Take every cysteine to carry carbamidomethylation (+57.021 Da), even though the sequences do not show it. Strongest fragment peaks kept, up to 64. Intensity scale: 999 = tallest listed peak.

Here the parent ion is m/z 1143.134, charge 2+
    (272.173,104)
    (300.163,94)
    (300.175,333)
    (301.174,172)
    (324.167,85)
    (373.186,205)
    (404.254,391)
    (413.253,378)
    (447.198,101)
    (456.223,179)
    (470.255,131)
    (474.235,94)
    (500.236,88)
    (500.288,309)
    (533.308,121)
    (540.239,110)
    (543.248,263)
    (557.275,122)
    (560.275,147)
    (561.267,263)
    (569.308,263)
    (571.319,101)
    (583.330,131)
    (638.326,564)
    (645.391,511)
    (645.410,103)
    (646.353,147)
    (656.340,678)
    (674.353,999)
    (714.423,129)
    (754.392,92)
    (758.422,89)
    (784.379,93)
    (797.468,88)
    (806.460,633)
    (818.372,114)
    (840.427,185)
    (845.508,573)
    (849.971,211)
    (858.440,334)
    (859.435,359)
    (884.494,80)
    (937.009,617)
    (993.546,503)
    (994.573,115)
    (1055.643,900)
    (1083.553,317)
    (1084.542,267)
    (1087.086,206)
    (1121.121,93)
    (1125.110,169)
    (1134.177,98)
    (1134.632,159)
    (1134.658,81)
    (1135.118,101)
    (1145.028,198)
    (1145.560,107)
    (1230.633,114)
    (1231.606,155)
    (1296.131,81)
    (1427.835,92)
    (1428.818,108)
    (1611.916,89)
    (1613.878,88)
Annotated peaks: 404.254 = y4; 645.391 = y6; 845.508 = y8; 1055.643 = y10; 1427.835 = y13; 714.423 = y13++; 1611.916 = y15; 806.460 = y15++; 849.971 = y16++; 937.009 = y18++; 993.546 = y19++; 300.175 = b2; 413.253 = b3; 500.288 = b4; 674.353 = b6; 858.440 = b8; 1083.553 = b10; 1230.633 = b11; 797.468 = y15-H2O++; 884.494 = y17-H2O++; 569.308 = b5-H2O; 656.340 = b6-H2O; 840.427 = b8-H2O; 272.173 = a2; 646.353 = a6; 1134.632 = parent-NH3++; 373.186 = internal PQF; 474.235 = internal WLSS; 557.275 = internal PSPQF; 583.330 = internal PQFPI
Likeliest peptide: LWLSSSPSPQFPISILQSGIK
Conf.: 0.99
Other possibilities: -
Modified residues: none
Elemental formula: C107H169N25O30
Theoretical neutral mass: 2284.2467 Da
Bond coverage: 11 of 20
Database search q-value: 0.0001
Precursor neutral mass: 2284.253 Da

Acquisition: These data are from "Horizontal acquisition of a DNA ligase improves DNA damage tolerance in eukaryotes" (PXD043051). The sample was prepared from Adineta vaga. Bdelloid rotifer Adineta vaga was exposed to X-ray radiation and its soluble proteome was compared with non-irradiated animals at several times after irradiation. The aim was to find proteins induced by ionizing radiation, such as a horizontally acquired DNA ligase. Conditions of this sample: material: whole animal soluble protein extract. Digest: trypsin. The spectra were recorded on timsTOF Pro.